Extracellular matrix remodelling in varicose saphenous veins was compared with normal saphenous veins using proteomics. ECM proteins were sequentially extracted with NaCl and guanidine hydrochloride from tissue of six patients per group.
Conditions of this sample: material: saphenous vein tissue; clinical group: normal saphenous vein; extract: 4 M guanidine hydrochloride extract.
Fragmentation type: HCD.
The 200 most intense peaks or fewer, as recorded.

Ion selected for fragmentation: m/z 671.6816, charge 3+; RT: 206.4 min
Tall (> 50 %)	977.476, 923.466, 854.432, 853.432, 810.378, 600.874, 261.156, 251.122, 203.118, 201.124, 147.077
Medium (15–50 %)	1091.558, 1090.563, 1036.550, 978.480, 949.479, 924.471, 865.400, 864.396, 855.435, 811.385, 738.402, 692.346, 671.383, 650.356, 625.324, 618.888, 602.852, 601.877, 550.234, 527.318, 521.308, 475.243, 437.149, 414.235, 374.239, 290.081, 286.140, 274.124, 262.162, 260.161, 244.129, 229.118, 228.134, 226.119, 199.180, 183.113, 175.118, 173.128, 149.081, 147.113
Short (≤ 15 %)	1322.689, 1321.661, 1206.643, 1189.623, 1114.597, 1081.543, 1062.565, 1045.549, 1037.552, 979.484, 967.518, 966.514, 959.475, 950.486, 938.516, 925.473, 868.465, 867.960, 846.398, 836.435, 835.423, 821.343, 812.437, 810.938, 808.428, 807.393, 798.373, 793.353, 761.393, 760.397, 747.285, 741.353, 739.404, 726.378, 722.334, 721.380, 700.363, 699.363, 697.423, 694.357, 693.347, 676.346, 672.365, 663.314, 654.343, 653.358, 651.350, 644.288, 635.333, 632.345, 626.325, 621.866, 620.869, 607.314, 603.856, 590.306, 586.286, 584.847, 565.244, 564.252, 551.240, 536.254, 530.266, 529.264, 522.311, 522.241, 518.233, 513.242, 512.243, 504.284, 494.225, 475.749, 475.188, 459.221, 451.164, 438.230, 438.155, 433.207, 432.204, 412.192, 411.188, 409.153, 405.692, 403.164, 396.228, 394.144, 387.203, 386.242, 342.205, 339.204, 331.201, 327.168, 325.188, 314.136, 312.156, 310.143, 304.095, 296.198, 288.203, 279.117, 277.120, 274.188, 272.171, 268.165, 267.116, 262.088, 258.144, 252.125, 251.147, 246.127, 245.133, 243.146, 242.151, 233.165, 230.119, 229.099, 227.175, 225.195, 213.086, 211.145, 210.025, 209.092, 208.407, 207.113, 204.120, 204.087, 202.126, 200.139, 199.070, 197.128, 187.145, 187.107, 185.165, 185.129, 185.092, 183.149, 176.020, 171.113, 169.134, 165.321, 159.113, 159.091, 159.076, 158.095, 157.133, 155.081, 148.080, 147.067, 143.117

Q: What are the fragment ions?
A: y6 810.38; a2 251.12; y2 261.16; b9 977.48; y7 923.47; internal C(cam)EF 437.15; y4 521.31; y6 iso1 811.39; b9 iso1 978.48; y7 iso1 924.47; b10 1090.56; b8 864.40; y5 650.36; y3 374.24; y1 147.11; y8 1036.55; y2-NH3 244.13; a9 949.48; internal DGLK 414.24; internal DGL 286.14; b6 692.35; b10 iso1 1091.56; y2 iso1 262.16; b8 iso1 865.40; internal LC(cam)EF 550.23; internal LC(cam)E 403.16; y8 iso1 1037.55; a5 536.25; y4 iso1 522.31; b2 279.12; y6-NH3 793.35; b3 394.14; b9 iso2 979.48; y15(2+) iso1 868.47; b9-H2O 959.48; b5 564.25; y10 1206.64; y15(2+) 867.96; y6(2+) 405.69; a10 1062.57; y5-H2O 632.35; a9 iso1 950.49; a2 iso1 252.13; y7 iso2 925.47; y10-NH3 1189.62; internal LC(cam)EF iso1 551.24; internal MDG 304.10; b6 iso1 693.35; y2-H2O 243.15; internal C(cam)EF iso1 438.16; y2-NH3 iso1 245.13; b4 451.16; y4-NH3 504.28

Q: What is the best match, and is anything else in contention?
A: {"FMDGLKDGIILC(cam)EFINK": "99%"}

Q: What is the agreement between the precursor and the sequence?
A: Theoretical m/z 671.6776; mass error +5.9 ppm.

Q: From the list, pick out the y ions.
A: y1, y2, y3, y4, y5, y6, y7, y8, y10 and y15.

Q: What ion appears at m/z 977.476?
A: m/z 977.476 = b9; the first 9 residues (FMDGLKDGI), charge 1+.

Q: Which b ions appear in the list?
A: b2, b3, b4, b5, b6, b8, b9 and b10.